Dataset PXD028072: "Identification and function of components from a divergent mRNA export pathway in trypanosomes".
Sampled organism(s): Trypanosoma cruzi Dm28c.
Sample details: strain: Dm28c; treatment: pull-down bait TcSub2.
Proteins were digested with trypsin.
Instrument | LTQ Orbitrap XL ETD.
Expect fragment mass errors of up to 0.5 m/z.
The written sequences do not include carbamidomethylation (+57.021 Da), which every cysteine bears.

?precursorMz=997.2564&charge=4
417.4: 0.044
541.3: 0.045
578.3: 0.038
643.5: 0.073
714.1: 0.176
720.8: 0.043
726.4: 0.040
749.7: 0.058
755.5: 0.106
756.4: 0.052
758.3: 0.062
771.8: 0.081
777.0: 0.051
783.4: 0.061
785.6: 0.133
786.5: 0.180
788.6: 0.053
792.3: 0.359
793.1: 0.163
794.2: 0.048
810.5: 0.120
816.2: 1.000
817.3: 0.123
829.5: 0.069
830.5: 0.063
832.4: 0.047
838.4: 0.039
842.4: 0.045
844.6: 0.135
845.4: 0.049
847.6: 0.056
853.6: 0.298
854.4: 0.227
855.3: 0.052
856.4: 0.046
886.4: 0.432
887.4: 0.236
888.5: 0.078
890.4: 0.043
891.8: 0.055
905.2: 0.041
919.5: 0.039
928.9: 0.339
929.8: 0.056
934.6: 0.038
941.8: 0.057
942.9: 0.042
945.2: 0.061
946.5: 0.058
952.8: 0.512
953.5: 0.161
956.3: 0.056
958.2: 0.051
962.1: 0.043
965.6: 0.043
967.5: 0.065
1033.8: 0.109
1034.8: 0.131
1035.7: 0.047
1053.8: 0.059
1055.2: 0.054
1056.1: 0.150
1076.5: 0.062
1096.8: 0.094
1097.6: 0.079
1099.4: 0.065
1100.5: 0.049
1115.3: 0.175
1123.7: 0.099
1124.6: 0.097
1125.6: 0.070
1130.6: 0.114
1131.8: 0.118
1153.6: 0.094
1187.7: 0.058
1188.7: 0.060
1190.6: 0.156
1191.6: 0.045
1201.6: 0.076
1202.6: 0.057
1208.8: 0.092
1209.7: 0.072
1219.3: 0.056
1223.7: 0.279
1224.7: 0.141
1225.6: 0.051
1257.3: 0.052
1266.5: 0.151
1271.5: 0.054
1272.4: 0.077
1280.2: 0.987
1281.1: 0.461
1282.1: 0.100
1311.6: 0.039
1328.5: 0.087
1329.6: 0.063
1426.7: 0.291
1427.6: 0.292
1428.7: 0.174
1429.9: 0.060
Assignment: SELANAIREN(+0.98)GFEHPSEVQHQALPQAMLGADILAQAK picked at isotope +1 (confidence 65%); alternatively SELAN(+0.98)AIRENGFEHPSEVQHQALPQAMLGADILAQAK picked at isotope +1 (confidence 15%); alternatively SELANAIRENGFEHPSEVQHQALPQAMLGADILAQAK picked at isotope +2 (confidence 5%)
Protein match: RNA helicase (TCDM_04204, V5B1V6)
Residues: 46-82
Species: Trypanosoma cruzi
Observed mass: 3984.996 Da (M+1 peak)
Fragment annotation (top candidate): 417.4 y4+; 643.5 y6+; 758.3 y7+; 829.5 y8+; 886.4 y9+; 1130.6 y11+; 1201.6 y12+; 1426.7 y14+; 714.1 y14++; 1208.8 y23++; 1099.4 b10+; 785.6 b14++; 792.3 b21+++; 1223.7 b22++; 816.2 b22+++; 1280.2 b23++; 1328.5 b24++; 928.9 b25+++; 952.8 b26+++; 1190.6 b33+++; 967.5 b9-NH3+; 887.4 y9+ 13C; 1100.5 b10+ 13C; 1202.6 y12+ 13C